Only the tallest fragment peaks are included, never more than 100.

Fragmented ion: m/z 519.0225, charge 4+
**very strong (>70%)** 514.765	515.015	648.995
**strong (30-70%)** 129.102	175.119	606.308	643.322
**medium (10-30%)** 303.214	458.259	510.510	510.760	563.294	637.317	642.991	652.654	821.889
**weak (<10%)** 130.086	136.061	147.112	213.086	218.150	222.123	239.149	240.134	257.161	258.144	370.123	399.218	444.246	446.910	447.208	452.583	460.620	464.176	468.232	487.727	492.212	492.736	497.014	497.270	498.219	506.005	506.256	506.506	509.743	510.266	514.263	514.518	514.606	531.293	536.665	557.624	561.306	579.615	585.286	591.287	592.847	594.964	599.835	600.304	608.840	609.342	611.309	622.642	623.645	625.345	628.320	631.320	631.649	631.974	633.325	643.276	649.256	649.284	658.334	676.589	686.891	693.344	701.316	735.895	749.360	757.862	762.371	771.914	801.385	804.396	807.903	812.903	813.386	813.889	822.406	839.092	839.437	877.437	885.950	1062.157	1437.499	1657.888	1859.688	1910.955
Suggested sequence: KQEEADRKLREEEEKR
Confidence: confident
Alternative assignments: none close
Explained intensity: 49% | Cleavages seen: 8 of 15 | Species: Homo sapiens | Neutral mass: 2072.061 Da | Order not shown by the fragments: E4-D6, K8-E12
Assigned peaks: 175.119 [y1]; 239.149 [b2-H2O]; 240.134 [b2-NH3]; 257.161 [b2]; 258.144 [EK internal]; 303.214 [y2]; 458.259 [y10(3+)]; 498.219 [b4-NH3]; 514.518 [parent-H2O(4+)]; 514.765 [parent-NH3(4+)]; 515.015 [parent-NH3(4+) iso1]; 561.306 [y4]; 563.294 [y13(3+)]; 599.835 [y9-H2O(2+)]; 606.308 [y14(3+)]; 608.840 [y9(2+)]; 609.342 [y9(2+) iso1]; 648.995 [y15(3+)]; 686.891 [y10(2+)]; 701.316 [b6]; 735.895 [y11-NH3(2+)]; 801.385 [y6-H2O]; 812.903 [b13-NH3(2+)]

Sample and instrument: This one is from Homo sapiens. Sample details: clinical group: histologically normal; time: fetal; material: gut; extract: basic reversed-phase peptide fractionation; method: basic reversed-phase fractionation, LTQ Orbitrap Elite; fraction: 01. The sample was digested using trypsin. Fragmented using HCD.